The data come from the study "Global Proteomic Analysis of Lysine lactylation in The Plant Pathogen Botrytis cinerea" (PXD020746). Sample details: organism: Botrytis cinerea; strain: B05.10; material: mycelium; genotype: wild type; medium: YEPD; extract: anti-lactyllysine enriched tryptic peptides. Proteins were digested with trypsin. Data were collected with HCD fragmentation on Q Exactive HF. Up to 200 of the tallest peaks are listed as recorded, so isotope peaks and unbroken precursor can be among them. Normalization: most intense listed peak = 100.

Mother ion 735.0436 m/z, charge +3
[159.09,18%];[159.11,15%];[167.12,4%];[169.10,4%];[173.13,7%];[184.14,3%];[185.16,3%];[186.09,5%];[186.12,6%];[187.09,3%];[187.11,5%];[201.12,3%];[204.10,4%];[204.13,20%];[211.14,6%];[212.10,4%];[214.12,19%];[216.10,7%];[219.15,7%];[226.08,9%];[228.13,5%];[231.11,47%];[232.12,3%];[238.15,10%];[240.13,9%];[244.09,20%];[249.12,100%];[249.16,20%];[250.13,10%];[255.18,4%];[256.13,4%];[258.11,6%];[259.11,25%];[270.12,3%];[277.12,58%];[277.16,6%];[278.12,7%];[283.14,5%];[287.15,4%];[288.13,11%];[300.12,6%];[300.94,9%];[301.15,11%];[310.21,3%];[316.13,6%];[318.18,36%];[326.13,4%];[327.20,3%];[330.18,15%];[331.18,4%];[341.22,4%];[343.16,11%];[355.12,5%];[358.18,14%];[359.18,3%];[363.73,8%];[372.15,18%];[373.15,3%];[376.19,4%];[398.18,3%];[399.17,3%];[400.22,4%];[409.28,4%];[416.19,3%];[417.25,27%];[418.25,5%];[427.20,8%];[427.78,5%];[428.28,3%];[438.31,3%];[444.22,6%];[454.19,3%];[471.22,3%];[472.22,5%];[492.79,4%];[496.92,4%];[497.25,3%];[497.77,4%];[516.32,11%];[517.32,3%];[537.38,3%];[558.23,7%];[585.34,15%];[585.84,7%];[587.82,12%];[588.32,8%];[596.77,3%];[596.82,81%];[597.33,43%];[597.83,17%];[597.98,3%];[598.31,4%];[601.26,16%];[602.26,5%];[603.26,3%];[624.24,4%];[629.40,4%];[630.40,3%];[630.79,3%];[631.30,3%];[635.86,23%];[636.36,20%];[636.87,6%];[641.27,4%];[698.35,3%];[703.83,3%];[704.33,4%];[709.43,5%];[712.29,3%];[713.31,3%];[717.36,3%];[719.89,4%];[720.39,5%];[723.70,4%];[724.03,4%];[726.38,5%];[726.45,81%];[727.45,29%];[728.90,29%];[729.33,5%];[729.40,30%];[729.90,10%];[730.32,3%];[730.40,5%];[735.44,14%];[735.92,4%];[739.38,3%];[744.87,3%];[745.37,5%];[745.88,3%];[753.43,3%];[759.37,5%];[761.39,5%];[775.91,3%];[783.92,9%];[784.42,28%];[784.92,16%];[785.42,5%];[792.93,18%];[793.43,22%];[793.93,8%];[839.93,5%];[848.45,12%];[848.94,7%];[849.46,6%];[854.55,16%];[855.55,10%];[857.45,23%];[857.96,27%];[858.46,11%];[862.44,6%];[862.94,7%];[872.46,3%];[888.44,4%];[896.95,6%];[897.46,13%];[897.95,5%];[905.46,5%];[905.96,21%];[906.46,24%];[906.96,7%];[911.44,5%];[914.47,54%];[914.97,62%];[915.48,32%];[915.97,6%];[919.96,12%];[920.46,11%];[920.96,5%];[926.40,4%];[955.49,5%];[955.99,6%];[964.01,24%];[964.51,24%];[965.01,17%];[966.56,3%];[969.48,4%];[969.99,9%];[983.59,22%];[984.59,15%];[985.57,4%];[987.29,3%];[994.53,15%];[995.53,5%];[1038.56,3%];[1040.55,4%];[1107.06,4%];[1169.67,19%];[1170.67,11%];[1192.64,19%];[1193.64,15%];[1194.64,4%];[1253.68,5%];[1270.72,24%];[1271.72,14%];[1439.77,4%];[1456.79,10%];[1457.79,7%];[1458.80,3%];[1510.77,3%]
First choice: EFVNEQWTWEKPLVVNGK
ID confidence: 99%
Calculated mass: 2202.1110 Da
Matched intensity: 67%
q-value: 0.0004
Stretches of unproven order: E1-F2, G17-K18
Peaks accounted for: Imm-W = 159.09 | y2-H2O = 186.12 | y2-NH3 = 187.11 | y2 = 204.13 | int PL = 211.14 | int VN = 214.12 | int NE-CO = 216.10 | int NE-H2O = 226.08 | int NE = 244.09 | a2 = 249.12 | a2 isotope = 250.13 | int EQ = 258.11 | b2-H2O = 259.11 | int WT-H2O = 270.12 | b2 = 277.12 | b2 isotope = 278.12 | int WT = 288.13 | y3-NH3 = 301.15 | int PLV = 310.21 | int WE = 316.13 | y3 = 318.18 | int VNE = 343.16 | b3-H2O = 358.18 | b3-H2O isotope = 359.18 | y7^2 = 363.73 | int NEQ = 372.15 | int NEQ isotope = 373.15 | b3 = 376.19 | int QWT-H2O = 398.18 | y4-NH3 = 400.22 | int PLVV = 409.28 | int QWT = 416.19 | y4 = 417.25 | y4 isotope = 418.25 | y8^2 = 427.78 | y8^2 isotope = 428.28 | int KPLV = 438.31 | int WEK = 444.22 | int VNEQ = 471.22 | b4-H2O = 472.22 | y5 = 516.32 | y5 isotope = 517.32 | int NEQW = 558.23 | y10^2 = 585.34 | y10^2 isotope = 585.84 | b5-H2O = 601.26 | b5-H2O isotope = 602.26 | int WTWE = 603.26 | y6 = 629.40 | y6 isotope = 630.40 | y11^2 = 635.86 | y11^2 isotope = 636.36 | y11^2 2nd isotope = 636.87 | y7-NH3 = 709.43 | y12-H2O^2 = 719.89 | y12-NH3^2 = 720.39 | y7 = 726.45 | y7 isotope = 727.45 | y12^2 = 728.90 | y12^2 isotope = 729.40 | y12^2 2nd isotope = 729.90 | y13-H2O^2 = 783.92 | y13-NH3^2 = 784.42 | y13-NH3^2 isotope = 784.92 | y13-NH3^2 2nd isotope = 785.42 | y13^2 = 792.93 | y13^2 isotope = 793.43 | y13^2 2nd isotope = 793.93 | y14-H2O^2 = 848.45 | y14-H2O^2 isotope = 848.94 | y8 = 854.55 | y8 isotope = 855.55 | y14^2 = 857.45 | y14^2 isotope = 857.96 | y14^2 2nd isotope = 858.46 | y15-H2O^2 = 905.46 | y15-NH3^2 = 905.96 | y15-NH3^2 isotope = 906.46 | y15-NH3^2 2nd isotope = 906.96 | y15^2 = 914.47 | y15^2 isotope = 914.97 | y15^2 2nd isotope = 915.48 | y15^2 3rd isotope = 915.97 | y16-NH3^2 = 955.49 | y16-NH3^2 isotope = 955.99 | y16^2 = 964.01 | y16^2 isotope = 964.51 | y16^2 2nd isotope = 965.01 | y9-NH3 = 966.56 | y9 = 983.59 | y9 isotope = 984.59 | y10 = 1169.67 | y10 isotope = 1170.67 | y11-NH3 = 1253.68 | y11 = 1270.72 | y11 isotope = 1271.72 | y12-NH3 = 1439.77 | y12 = 1456.79 | y12 isotope = 1457.79 | y12 2nd isotope = 1458.80